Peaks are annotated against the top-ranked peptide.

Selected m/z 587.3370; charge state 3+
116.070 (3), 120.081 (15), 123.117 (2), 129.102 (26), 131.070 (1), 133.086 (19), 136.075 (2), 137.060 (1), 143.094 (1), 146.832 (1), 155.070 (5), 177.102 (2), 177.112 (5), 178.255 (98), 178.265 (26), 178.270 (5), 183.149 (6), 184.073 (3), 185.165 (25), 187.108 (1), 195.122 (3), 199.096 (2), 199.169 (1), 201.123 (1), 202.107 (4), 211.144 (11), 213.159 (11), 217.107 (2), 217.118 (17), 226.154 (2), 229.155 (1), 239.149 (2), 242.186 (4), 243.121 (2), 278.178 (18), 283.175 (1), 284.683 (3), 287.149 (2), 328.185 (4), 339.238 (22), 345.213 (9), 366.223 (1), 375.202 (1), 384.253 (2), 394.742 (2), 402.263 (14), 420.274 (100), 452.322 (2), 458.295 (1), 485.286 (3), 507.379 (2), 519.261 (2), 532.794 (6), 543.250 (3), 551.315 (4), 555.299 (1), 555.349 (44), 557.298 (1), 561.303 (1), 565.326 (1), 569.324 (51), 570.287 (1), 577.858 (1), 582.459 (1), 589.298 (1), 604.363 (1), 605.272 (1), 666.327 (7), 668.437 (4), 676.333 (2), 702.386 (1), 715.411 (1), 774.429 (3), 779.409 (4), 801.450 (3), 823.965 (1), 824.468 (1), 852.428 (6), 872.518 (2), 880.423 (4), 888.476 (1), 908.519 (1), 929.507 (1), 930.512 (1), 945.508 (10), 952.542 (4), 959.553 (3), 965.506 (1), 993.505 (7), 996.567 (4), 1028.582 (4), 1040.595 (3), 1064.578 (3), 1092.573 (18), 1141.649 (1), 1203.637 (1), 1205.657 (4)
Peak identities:
- y2, 217.118
- y3, 345.213
- y4, 458.295
- y6, 668.437
- y8, 872.518
- y9, 959.553
- y14(2+), 774.429
- y15(2+), 823.965
- b2, 213.159
- b3, 328.185
- b5, 555.349
- b5(2+), 278.178
- b6, 702.386
- b7, 801.450
- b8, 888.476
- b9, 945.508
- b10, 1092.573
- b11, 1205.657
- b10-CH4SO, 1028.582
- a2, 185.165
- a10, 1064.578
- int(PLK), 339.238
- int(VKM(ox)), 375.202
- int(IPLK), 452.322
- Imm-F, 120.081
- y15(2+) 13C, 824.468
Interpretation: IVDVKM(ox)VSGFIPLKPT (0.99)
PTMs: oxidation on M6 | Formula: C82H138N18O22S | Mass error: -3.5 ppm | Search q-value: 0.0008 | Measured neutral mass: 1758.989 Da

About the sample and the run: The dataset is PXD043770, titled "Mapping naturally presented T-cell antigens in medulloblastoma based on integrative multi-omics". Biological source: Homo sapiens. Enzyme field: none; sample not digested. Peptides were fragmented with HCD and the spectra were recorded on Orbitrap Fusion Lumos.